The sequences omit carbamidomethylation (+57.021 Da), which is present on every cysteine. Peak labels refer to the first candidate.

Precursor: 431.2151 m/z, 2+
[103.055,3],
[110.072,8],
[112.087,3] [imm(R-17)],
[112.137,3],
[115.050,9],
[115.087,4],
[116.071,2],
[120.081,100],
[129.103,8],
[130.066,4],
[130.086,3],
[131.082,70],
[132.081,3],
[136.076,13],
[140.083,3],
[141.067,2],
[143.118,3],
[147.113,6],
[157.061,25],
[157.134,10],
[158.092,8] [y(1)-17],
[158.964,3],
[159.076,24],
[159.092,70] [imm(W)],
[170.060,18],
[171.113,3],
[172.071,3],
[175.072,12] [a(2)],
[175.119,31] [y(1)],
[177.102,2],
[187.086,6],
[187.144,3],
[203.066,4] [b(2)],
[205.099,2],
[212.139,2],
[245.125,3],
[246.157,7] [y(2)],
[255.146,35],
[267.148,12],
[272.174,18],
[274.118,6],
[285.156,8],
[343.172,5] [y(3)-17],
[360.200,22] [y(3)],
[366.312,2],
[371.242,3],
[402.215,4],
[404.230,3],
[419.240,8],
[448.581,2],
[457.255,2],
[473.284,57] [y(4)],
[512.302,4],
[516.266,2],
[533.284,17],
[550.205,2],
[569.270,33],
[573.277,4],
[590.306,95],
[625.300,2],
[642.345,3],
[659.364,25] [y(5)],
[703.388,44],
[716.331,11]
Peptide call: SDWLNAR
Reliability: confident
Other candidates: none found
Elemental formula: C37H56N12O12
Precursor mass error: +1.8 ppm
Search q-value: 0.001
Protein match: Lipoprotein (TPE_0546, S5ZKE5)
Residues: 328-334
Order taken from the database: S1-D2
Probably co-isolated: SALGNFPR (2+), giving b(2) 159.076, y(2) 272.174, y(3) 419.240, y(4) 533.284, y(5) 590.306, y(6) 703.388

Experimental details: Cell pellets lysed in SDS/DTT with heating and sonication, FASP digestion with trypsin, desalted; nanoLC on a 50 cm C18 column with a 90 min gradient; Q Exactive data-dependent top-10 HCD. Sample details: organism: Treponema pedis; material: cell pellet. Proteolysis: trypsin. Measurements were performed with Q Exactive as the instrument.